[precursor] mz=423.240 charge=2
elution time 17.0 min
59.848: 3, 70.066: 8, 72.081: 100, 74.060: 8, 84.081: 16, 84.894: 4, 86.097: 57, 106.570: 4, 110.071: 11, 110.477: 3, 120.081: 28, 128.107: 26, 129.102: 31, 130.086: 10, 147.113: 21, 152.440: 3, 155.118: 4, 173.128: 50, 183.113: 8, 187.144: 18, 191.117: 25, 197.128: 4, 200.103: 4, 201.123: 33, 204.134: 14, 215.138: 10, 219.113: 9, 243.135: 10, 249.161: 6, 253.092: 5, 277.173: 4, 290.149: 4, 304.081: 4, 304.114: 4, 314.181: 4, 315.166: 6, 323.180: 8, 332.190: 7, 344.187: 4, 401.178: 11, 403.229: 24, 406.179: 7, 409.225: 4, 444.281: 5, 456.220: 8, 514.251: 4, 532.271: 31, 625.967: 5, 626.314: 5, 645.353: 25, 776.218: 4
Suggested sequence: VTIEAQGK, probability 99%
Formula: C36H64N10O13 | Monoisotopic mass: 844.4654 Da | Matched intensity: 70% | Cleavages seen: 6 of 7 | Residues whose order the peaks leave open: V1-T2
Explained peaks:
- y1, 147.11
- y2, 204.13
- y3, 332.19
- y4, 403.23
- y5, 532.27
- y6, 645.35
- y6^2, 323.18
- b2, 201.12
- y1-18, 129.10
- y1-17, 130.09
- y3-17, 315.17
- y6-18^2, 314.18
- b2-18, 183.11
- a2, 173.13
- int(TI-28), 187.14
- int(TI-18), 197.13
- int(AQ), 200.10
- int(TI), 215.14
- int(IE), 243.14
- V immonium, 72.08
- T immonium, 74.06
- K-17 immonium, 84.08
- L/I immonium, 86.10

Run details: Source organism: Maribacter sp. MAR_2009_72. Experimental condition: strain: MAR_2009_72 (DSM 29384); material: cells; medium: HaHa_100V with 0.3 g/L casamino acids; treatment: galactose; dose: 2 g/L; time: harvest at OD600 0.25. Proteins were proteolysed with trypsin. Run on Q Exactive HF, fragmented with HCD.